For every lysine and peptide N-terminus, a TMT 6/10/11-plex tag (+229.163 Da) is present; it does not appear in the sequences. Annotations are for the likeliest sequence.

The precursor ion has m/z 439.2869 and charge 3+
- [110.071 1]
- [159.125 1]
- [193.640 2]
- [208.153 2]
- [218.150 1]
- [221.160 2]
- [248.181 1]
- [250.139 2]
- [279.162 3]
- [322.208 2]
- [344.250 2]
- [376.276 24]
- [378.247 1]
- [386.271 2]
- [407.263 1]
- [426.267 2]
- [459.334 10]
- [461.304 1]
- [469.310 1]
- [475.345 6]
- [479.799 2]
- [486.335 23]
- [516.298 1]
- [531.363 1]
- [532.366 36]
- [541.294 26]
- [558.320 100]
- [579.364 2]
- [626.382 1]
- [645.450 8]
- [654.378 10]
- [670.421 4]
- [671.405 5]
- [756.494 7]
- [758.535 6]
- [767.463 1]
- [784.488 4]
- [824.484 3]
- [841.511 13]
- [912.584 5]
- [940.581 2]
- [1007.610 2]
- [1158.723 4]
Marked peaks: y1 +K 376.276 | y2 +V 475.345 | y3 +G 532.366 | y4 +I 645.450 | y5 +I 758.535 | b1 +R 386.271 | b1^2 193.640 | b3 +GD 558.320 | b4 +I 671.405 | b5 +I 784.488 | b6 +G 841.511 | b7 +V 940.581 | b2-NH3 426.267 | b3-NH3 541.294 | b4-NH3 654.378 | b5-NH3 767.463 | b6-NH3 824.484 | a5 756.494 | a7 912.584
Peptide call: RGDIIGVK (0.99)
Modifications: only the fixed ones
Calculated mass: 1314.8389 Da
Precursor mass error: -0.0 ppm
Cleavages seen: 6 of 7
Protein: Lysine--tRNA ligase (KARS1, A0A8C0S9D2)
Location: 206-213
Taxon: Canis lupus
Neutral mass: 1314.839 Da
Order taken from the database: G2-D3

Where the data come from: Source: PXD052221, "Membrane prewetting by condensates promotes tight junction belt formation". Biological source: Canis lupus familiaris. Time-resolved APEX2 proximity proteomics of ZO-1 in MDCK-II cells after a calcium switch, to follow how tight junction composition changes during belt assembly. Samples are compared with the calcium-depleted state (time zero) using TMT10plex labelling. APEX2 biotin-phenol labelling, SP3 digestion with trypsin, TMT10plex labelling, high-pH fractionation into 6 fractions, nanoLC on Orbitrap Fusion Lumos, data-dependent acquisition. The sample: strain: MDCK-II. The proteins underwent trypsin digestion. The mass spectrometer used for acquisition was Orbitrap Fusion Lumos.